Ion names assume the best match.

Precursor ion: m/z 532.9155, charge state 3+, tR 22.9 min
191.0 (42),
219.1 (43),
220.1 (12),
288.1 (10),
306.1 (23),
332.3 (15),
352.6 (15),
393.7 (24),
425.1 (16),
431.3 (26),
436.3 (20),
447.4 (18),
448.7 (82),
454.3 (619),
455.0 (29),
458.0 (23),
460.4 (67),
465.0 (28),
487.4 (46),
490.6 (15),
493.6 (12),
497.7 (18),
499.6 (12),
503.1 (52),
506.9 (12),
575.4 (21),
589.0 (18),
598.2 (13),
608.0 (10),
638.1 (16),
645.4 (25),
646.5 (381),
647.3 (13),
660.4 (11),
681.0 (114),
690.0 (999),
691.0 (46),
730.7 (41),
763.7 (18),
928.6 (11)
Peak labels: 575.4 = y(5) | 465.0 = y(9)(2+) | 646.5 = y(12)(2+) | 431.3 = y(12)(3+) | 690.0 = y(13)(2+) | 460.4 = y(13)(3+) | 219.1 = b(2) | 306.1 = b(3) | 681.0 = y(13)-18(2+) | 454.3 = y(13)-18(3+) | 191.0 = a(2)
Proposed sequence: AFSPEHGPAQQN[Deamidated]GQK (prob. 95%)
PTMs: deamidation on N12; Formula: C68H101N21O24; Explained intensity: 78%; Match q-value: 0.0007; Observed mass: 1595.725 Da; Order taken from the database: A1-F2, P4-H6, G7-Q10, Q11-K15

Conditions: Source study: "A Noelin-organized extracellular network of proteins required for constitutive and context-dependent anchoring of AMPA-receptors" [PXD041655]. Species listed for the study: Mus musculus and Rattus norvegicus. The sample: method: Orbitrap Elite, nanoLC-MS/MS, CID top-10, positive; genotype: wild type; treatment: affinity purification with anti-GluA1-4 antibody mix. For digestion, trypsin was used. The experiment used CID for fragmentation. Fragment m/z values are accurate only to about 0.5.